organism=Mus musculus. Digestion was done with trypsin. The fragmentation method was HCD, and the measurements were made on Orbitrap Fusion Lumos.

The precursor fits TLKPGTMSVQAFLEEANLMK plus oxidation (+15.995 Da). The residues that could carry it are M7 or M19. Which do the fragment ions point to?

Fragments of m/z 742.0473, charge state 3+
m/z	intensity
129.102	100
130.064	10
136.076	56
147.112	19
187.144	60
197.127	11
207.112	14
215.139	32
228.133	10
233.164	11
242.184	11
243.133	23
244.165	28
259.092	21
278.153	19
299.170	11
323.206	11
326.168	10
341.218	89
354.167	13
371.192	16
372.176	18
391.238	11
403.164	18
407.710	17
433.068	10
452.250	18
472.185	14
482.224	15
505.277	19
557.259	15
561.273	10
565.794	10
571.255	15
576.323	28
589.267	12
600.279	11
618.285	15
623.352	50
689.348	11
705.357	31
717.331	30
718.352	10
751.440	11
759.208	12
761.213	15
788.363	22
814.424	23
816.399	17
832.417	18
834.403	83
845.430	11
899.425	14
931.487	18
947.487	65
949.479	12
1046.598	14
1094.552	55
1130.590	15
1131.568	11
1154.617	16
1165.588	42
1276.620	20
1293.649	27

The modification resides on M7; written in full, TLKPGTM(+15.99)SVQAFLEEANLMK. Putting the modification on M7 matches y7 at 834.403, y8 at 947.487 and y9 at 1094.552; putting it on M19 does not.

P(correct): 99%
Labelled peaks: 129.102 (y1-H2O), 147.112 (y1), 187.144 (a2), 197.127 (b2-H2O), 215.139 (b2), 228.133 (int(VQ)), 242.184 (int(LK)), 243.133 (int(LE)), 259.092 (int(EE)), 278.153 (y2), 299.170 (int(VQA)), 354.167 (int(LEE-H2O)), 372.176 (int(LEE)), 391.238 (y3), 403.164 (int(PGTM(+15.99))), 407.710 (b8-H2O++), 505.277 (y4), 565.794 (b11++), 576.323 (y5), 589.267 (int(PGTM(+15.99)SV)), 705.357 (y6), 814.424 (b8-H2O), 816.399 (y7-H2O), 832.417 (b8), 834.403 (y7), 931.487 (b9), 947.487 (y8), 1094.552 (y9), 1130.590 (b11), 1165.588 (y10), 1276.620 (y11-NH3), 1293.649 (y11)